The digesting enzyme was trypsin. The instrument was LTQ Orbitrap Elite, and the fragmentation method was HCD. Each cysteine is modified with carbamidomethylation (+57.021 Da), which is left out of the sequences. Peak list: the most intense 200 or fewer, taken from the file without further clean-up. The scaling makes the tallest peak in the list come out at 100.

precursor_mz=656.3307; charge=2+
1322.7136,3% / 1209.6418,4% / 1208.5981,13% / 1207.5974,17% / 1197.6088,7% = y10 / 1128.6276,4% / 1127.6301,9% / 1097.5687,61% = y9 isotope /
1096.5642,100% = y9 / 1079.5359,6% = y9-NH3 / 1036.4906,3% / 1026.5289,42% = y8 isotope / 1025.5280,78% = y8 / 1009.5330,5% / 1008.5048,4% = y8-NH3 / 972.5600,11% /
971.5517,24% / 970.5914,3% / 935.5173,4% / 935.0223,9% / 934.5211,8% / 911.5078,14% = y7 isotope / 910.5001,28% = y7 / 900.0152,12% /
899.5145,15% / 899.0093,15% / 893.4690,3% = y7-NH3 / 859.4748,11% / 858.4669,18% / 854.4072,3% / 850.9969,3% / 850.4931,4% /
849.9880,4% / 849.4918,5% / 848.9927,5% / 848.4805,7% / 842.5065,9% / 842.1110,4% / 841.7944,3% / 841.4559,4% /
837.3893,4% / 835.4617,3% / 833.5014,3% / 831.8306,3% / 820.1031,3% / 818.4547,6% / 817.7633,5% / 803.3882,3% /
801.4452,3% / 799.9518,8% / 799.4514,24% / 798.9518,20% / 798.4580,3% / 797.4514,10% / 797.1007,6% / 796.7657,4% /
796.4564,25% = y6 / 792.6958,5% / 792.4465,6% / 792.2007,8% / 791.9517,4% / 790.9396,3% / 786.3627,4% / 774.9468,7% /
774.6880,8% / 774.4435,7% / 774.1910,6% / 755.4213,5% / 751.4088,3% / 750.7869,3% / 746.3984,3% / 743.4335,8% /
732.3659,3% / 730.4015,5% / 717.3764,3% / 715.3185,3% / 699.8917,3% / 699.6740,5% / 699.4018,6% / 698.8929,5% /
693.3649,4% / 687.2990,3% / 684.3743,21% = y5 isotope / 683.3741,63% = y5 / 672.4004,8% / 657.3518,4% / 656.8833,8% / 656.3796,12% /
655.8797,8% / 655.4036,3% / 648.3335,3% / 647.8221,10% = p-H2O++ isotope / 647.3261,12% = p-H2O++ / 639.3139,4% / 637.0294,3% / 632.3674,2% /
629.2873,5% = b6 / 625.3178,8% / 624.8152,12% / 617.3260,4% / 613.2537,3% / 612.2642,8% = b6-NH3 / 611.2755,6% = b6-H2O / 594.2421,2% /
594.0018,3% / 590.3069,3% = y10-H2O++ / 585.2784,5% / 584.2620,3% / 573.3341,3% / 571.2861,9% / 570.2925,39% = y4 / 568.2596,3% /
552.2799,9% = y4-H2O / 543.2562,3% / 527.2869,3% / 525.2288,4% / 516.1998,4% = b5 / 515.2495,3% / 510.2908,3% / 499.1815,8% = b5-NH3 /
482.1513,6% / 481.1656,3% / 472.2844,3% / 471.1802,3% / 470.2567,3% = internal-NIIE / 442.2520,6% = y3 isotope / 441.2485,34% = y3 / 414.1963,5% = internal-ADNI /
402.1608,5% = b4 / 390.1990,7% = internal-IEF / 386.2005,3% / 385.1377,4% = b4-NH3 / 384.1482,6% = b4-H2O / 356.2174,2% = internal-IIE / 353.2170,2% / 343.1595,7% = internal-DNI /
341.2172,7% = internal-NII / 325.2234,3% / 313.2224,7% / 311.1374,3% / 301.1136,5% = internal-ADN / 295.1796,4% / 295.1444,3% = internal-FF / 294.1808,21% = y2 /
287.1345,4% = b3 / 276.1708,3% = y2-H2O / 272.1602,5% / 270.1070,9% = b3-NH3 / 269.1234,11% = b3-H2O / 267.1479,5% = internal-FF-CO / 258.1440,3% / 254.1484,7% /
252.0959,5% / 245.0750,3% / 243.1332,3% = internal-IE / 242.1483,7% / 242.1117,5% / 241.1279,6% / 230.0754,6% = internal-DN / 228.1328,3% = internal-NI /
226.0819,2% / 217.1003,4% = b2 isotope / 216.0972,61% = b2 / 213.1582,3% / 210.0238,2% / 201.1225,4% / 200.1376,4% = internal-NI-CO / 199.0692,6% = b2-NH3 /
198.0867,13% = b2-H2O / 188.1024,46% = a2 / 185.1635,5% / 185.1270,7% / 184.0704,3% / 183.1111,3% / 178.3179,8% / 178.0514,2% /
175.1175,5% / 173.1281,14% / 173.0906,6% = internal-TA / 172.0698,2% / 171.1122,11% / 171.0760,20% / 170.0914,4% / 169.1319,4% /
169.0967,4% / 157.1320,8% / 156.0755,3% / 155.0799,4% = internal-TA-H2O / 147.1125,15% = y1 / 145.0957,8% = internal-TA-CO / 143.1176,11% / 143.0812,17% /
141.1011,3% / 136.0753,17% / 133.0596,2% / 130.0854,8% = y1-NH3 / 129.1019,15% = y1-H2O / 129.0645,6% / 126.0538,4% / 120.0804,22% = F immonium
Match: NTADNIIEFFK, almost certain
Matched intensity: 52%; Cleavages seen: 10 of 10; Residues the ladder does not order: none